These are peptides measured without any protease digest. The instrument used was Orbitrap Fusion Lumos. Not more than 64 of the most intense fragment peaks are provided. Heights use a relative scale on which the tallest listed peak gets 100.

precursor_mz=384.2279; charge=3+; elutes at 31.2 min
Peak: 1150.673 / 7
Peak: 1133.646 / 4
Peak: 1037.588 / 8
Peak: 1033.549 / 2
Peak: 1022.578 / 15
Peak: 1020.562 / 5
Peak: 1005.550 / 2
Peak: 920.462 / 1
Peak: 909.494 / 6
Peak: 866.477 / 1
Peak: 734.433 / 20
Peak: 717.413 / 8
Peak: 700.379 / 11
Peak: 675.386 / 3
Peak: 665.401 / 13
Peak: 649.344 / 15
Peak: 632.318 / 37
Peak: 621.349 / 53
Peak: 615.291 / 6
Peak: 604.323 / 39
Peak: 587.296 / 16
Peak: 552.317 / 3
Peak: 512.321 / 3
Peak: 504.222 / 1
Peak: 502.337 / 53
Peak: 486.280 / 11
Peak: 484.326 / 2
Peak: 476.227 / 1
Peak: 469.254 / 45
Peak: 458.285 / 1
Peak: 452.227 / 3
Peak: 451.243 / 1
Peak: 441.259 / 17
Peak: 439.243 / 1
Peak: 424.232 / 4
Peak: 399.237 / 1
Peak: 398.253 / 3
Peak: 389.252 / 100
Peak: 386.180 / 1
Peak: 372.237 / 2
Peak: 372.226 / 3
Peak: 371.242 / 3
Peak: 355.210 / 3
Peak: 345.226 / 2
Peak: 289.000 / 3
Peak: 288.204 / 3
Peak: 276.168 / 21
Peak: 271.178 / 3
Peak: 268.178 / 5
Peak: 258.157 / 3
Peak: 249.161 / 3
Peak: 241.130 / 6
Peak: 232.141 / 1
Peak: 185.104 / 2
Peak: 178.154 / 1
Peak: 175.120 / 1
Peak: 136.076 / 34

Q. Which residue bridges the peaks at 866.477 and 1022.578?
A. Peak-to-peak difference 156.101; matches arginine (R), residue mass 156.101.

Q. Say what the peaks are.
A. y2+ = 288.204; y3+ = 389.252; y4+ = 502.337; y5+ = 665.401; y7+ = 866.477; y8+ = 1022.578; b3+ = 372.237; b4+ = 486.280; b5+ = 649.344; y2-NH3+ = 271.178; y3-H2O+ = 371.242; y3-NH3+ = 372.226; y4-H2O+ = 484.326; y8-NH3+ = 1005.550; b2-NH3+ = 268.178; b3-NH3+ = 355.210; b4-NH3+ = 469.254; b5-NH3+ = 632.318; a4+ = 458.285; a5+ = 621.349; precursor+ = 1150.673; int. TR = 258.157; Y immonium = 136.076

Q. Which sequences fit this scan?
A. KRSNYITRL (confidence 99%)

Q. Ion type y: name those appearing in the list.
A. y2, y3, y4, y5, y7 and y8.